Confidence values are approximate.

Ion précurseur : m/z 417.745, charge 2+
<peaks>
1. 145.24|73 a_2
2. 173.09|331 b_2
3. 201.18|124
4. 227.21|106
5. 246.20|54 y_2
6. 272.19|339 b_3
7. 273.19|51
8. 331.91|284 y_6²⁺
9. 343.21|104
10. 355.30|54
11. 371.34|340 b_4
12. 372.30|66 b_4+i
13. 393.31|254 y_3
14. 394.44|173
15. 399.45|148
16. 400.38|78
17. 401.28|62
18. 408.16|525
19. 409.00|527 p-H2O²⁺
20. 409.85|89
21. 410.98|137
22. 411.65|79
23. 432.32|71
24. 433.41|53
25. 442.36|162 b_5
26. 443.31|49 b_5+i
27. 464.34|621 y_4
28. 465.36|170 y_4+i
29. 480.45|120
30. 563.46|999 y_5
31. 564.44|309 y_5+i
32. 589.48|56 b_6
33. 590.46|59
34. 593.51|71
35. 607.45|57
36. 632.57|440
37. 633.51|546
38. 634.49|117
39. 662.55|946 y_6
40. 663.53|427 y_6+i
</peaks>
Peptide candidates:
  TAVVAFAR	99%
Formula: C38H63N11O10
Theoretical neutral mass: 833.4759 Da
Matched intensity: 65%
Backbone bonds with an ion: 5 of 7
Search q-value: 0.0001

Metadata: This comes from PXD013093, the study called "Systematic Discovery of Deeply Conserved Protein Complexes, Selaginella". Source species: Selaginella moellendorffii. Experimental condition: run type: fraction series; material: green tissue; extract: native protein extract, size exclusion chromatography; fraction: SEC fraction 26. Proteins were subjected to digestion with trypsin. Run on Orbitrap Fusion Lumos. The fragment scans are low resolution (about ±0.5 m/z).